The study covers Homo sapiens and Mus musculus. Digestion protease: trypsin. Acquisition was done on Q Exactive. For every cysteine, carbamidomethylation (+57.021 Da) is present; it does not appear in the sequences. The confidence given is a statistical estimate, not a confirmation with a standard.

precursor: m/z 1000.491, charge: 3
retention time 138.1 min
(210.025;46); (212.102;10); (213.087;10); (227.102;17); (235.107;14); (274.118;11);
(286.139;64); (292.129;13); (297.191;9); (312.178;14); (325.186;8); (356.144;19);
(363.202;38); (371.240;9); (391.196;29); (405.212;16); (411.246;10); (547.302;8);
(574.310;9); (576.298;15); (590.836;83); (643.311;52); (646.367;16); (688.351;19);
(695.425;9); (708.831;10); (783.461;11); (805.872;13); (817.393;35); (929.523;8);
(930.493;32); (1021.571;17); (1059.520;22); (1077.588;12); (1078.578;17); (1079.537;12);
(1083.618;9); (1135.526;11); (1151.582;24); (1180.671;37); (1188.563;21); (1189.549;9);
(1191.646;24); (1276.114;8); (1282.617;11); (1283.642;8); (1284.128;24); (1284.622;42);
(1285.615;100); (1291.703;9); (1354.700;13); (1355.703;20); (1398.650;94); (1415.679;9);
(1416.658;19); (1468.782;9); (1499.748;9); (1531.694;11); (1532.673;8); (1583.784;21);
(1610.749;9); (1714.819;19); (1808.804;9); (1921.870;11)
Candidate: GLDFPAIQHVINYDMPEEIENYVHR
Conf.: 90%
Other contenders: none found
Formula: C135H199N35O41S; Calculated mass: 2998.4283 Da; Intensity explained: 55%; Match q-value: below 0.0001; Neutral mass: 2998.451 Da
Marked peaks:
(210.025;46) [unknown]; (212.102;10) [unknown]; (213.087;10) [unknown]; (227.102;17) [int(PE)]; (235.107;14) [unknown]; (274.118;11) [unknown];
(286.139;64) [b_3]; (292.129;13) [unknown]; (297.191;9) [unknown]; (312.178;14) [y_2]; (325.186;8) [unknown]; (356.144;19) [int(PEE)];
(363.202;38) [unknown]; (371.240;9) [unknown]; (391.196;29) [int(INY)]; (405.212;16) [unknown]; (411.246;10) [y_3]; (547.302;8) [int(PAIQH)];
(574.310;9) [y_4]; (576.298;15) [unknown]; (590.836;83) [unknown]; (643.311;52) [y_10++]; (646.367;16) [int(PAIQHV)]; (688.351;19) [y_5];
(695.425;9) [unknown]; (708.831;10) [y_11++]; (783.461;11) [unknown]; (805.872;13) [unknown]; (817.393;35) [y_6]; (929.523;8) [unknown];
(930.493;32) [unknown]; (1021.571;17) [unknown]; (1059.520;22) [y_8]; (1077.588;12) [unknown]; (1078.578;17) [b_10]; (1079.537;12) [unknown];
(1083.618;9) [unknown]; (1135.526;11) [unknown]; (1151.582;24) [unknown]; (1180.671;37) [unknown]; (1188.563;21) [y_9]; (1189.549;9) [unknown];
(1191.646;24) [b_11]; (1276.114;8) [unknown]; (1282.617;11) [unknown]; (1283.642;8) [unknown]; (1284.128;24) [y_21++]; (1284.622;42) [y_21++ M+1];
(1285.615;100) [y_10]; (1291.703;9) [unknown]; (1354.700;13) [unknown]; (1355.703;20) [unknown]; (1398.650;94) [y_11-H2O]; (1415.679;9) [unknown];
(1416.658;19) [y_11]; (1468.782;9) [unknown]; (1499.748;9) [unknown]; (1531.694;11) [y_12]; (1532.673;8) [unknown]; (1583.784;21) [b_14];
(1610.749;9) [unknown]; (1714.819;19) [b_15]; (1808.804;9) [y_14]; (1921.870;11) [y_15]